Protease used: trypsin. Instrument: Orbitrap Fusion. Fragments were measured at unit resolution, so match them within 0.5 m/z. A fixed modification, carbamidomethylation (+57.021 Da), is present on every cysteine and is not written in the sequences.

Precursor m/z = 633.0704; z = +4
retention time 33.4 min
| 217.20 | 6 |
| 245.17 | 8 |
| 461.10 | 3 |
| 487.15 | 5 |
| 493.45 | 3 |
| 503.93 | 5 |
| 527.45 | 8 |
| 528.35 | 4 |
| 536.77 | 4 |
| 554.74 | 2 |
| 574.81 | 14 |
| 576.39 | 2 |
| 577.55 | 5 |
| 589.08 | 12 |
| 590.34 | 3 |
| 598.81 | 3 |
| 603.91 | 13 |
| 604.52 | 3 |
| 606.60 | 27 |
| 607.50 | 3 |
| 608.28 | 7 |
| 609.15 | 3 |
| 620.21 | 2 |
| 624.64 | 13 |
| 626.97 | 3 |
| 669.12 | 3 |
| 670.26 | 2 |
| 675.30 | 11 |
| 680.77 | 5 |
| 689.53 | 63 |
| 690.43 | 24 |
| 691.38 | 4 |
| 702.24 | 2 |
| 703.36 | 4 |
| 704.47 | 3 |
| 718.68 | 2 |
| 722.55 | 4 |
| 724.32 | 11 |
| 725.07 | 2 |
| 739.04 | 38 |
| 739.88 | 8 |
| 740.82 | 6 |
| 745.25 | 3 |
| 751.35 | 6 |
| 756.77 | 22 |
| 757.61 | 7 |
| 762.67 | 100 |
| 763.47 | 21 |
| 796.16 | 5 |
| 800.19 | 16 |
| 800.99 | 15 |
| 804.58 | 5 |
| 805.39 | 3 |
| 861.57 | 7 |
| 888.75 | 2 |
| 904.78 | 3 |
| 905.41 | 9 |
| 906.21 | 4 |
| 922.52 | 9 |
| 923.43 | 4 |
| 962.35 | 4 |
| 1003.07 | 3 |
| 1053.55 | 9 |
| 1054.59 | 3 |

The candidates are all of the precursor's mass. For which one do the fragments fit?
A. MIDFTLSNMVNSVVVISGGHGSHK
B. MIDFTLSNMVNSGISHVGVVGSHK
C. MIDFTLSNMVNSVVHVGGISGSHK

B, namely MIDFTLSNMVNSGISHVGVVGSHK. Series b and y, matched ions: 17 for A, 19 for B and 17 for C.

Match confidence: secure
Ion assignments: 762.67 -> b14^2 or y22^3, 689.53 -> y14^2, 739.04 -> y15^2, 756.77 -> y22-H2O^3 or y22-NH3^3, 800.19 -> y23^3, 574.81 -> y17^3, 603.91 -> y18^3, 589.08 -> y12^2, 675.30 -> y20^3, 724.32 -> y21^3, 922.52 -> b8, 905.41 -> y18^2 or b8-NH3, 1053.55 -> b9, 527.45 -> y5, 245.17 -> b2, 608.28 -> b5, 861.57 -> y17^2, 217.20 -> a2, 804.58 -> y16^2, 923.43 -> b8 iso1, 703.36 -> b6-H2O, 590.34 -> b5-H2O, 1054.59 -> b9 iso1, 609.15 -> b5 iso1